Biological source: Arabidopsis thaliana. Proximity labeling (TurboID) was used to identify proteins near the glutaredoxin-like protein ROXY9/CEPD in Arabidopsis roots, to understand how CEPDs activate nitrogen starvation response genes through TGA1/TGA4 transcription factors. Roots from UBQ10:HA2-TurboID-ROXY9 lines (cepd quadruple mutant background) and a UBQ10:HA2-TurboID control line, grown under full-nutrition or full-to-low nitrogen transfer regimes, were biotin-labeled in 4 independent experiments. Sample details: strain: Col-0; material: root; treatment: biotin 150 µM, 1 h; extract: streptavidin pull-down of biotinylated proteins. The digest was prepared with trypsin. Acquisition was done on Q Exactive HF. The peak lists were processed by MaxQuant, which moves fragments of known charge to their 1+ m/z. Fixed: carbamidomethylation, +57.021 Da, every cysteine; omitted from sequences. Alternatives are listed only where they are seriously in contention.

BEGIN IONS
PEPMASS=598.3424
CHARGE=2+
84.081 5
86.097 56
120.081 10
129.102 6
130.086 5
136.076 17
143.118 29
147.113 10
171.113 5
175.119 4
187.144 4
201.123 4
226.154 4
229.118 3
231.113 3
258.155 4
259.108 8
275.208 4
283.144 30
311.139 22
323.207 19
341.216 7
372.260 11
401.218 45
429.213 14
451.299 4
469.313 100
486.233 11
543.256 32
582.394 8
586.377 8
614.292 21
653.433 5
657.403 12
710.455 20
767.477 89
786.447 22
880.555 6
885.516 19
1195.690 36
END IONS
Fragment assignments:
147.113 y1
275.208 y2
372.260 y3
469.313 y4
582.394 y5
653.433 y6
710.455 y7
767.477 y8
880.555 y9
259.108 b2
429.213 b4
486.233 b5
543.256 b6
614.292 b7
129.102 y1-H2O
130.086 y1-NH3
451.299 y4-H2O
231.113 a2
401.218 a4
143.118 GI-CO internal
171.113 GI internal
226.154 PK internal
323.207 PPK internal
84.081 imm K-NH3
86.097 imm L/I
120.081 imm F
Top candidate: (pyro)-QFGIGGALPPKK
Confidence: 99%
Calculated mass: 1194.6761 Da
Explained intensity: 73%
Residues whose order the peaks leave open: Q1-F2